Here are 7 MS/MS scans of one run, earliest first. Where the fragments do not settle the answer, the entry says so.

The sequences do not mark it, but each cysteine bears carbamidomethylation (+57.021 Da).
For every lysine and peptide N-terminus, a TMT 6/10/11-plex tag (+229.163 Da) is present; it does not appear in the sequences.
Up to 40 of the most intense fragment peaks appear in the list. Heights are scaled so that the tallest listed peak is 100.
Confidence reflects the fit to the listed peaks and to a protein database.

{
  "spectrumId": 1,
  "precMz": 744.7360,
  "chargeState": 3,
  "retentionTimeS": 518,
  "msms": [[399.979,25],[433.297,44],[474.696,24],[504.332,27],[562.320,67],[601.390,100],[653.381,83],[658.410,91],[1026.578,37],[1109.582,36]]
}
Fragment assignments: 433.297 = y2+, 504.332 = y3+, 601.390 = y4+, 658.410 = y5+, 1026.578 = y9+, 562.320 = y10++, 653.381 = b5+, 1109.582 = b11+
Call: VGPP(ox)GPSGASGPP(ox)GPTGPAGK
Match probability: 35%

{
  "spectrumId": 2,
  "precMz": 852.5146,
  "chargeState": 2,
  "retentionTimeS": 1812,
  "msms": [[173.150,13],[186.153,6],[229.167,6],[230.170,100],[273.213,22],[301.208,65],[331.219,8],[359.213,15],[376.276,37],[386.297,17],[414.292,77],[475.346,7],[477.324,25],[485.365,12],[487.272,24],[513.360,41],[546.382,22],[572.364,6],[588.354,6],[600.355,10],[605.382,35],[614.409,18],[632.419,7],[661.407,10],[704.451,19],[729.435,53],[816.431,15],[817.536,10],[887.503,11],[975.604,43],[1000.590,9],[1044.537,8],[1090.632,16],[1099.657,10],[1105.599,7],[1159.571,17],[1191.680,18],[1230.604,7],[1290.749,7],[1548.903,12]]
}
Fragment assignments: 376.276 = y1+, 477.324 = y2+, 605.382 = y3+, 704.451 = y4+, 817.536 = y5+, 975.604 = y7+, 1090.632 = y8+, 1191.680 = y9+, 1290.749 = y10+, 301.208 = b1+, 414.292 = b2+, 513.360 = b3+, 614.409 = b4+, 729.435 = b5+, 887.503 = b7+, 1000.590 = b8+, 1099.657 = b9+, 588.354 = y3-NH3+, 273.213 = a1+, 386.297 = a2+, 485.365 = a3+, 230.170 = intact tag
Call: ALVTN(deam)GTLVQTK
Match probability: 99%
Bond coverage: 10 of 11; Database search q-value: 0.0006

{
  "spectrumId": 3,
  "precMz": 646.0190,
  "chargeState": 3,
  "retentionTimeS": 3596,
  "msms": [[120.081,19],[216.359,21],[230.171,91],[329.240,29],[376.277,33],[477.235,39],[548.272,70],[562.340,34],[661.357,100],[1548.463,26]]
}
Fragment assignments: 376.277 = y1+, 562.340 = y3+, 477.235 = b2+, 548.272 = b3+, 661.357 = b4+, 230.171 = intact tag
Call: SCALPALCGLTGEK at M+1
Match probability: 90%
Bond coverage: 5 of 13; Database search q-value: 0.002; Protein: Ly6 domain-containing, pigment cell (lypc, X1WGJ5)

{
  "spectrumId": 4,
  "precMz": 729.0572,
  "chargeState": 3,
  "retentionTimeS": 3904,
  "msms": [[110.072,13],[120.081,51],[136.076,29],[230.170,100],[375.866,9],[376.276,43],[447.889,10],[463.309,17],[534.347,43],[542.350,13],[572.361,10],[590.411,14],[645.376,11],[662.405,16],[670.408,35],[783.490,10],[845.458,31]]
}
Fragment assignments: 376.276 = y1+, 463.309 = y2+, 534.347 = y3+, 662.405 = y4+, 542.350 = b3+, 670.408 = b4+, 783.490 = b5+, 645.376 = y4-NH3+, 120.081 = Imm-F, 230.170 = intact tag
Call: LAQQISDENFFQASK at M+1
Match probability: 90%
Other possibilities: LAQQISDEN(deam)FFQASK, probability 10%
Bond coverage: 7 of 14; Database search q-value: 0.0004; Protein: ubiquitinyl hydrolase 1 (usp9, A0A8M2BF50)

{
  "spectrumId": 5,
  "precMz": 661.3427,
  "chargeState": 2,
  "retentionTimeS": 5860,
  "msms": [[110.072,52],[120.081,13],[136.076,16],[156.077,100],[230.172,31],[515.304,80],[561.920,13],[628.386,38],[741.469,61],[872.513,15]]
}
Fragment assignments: 156.077 = y1+, 515.304 = b3+, 628.386 = b4+, 741.469 = b5+, 872.513 = b6+, 110.072 = Imm-H, 136.076 = Imm-Y, 230.172 = intact tag
Call: VADLLMYMH
Match probability: 99%
Bond coverage: 5 of 8; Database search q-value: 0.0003; Protein: Glyceraldehyde-3-phosphate dehydrogenase 2 (gapdh-2, Q5MJ86)

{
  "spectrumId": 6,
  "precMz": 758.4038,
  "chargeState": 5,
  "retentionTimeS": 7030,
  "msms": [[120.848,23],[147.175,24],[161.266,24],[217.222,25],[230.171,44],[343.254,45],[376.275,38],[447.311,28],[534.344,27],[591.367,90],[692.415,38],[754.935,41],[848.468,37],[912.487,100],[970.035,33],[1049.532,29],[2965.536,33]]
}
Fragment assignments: 376.275 = y1+, 447.311 = y2+, 534.344 = y3+, 591.367 = y4+, 692.415 = y5+, 343.254 = b1+, 754.935 = b9++, 912.487 = b12++, 230.171 = intact tag
Call: LPKPWNQADADELMTLAEEVNAAQTGSAK at M+2
Match probability: 85%
Bond coverage: 8 of 28; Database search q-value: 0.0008; Protein: E1 ubiquitin-activating enzyme (uba1, A0A8M2B975)

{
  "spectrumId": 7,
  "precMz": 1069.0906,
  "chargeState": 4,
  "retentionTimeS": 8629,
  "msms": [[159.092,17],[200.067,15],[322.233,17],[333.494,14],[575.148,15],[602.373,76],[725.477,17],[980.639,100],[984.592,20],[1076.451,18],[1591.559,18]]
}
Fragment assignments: 602.373 = y3+, 984.592 = y7+, 725.477 = b5+, 980.639 = b8+, 159.092 = Imm-W
Call: ILPTAVGVPMEFSWYTAAVAAASVNVQATITPALPEK at M+1
Match probability: 55%

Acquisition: Sample source (organism): Danio rerio. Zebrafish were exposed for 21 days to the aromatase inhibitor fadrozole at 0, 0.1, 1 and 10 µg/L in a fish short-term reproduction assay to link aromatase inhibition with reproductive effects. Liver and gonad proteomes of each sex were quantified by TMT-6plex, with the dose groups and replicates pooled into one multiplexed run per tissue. Sample details: material: testis; time: 21 days exposure. Digest: trypsin. MS instrument: Q Exactive.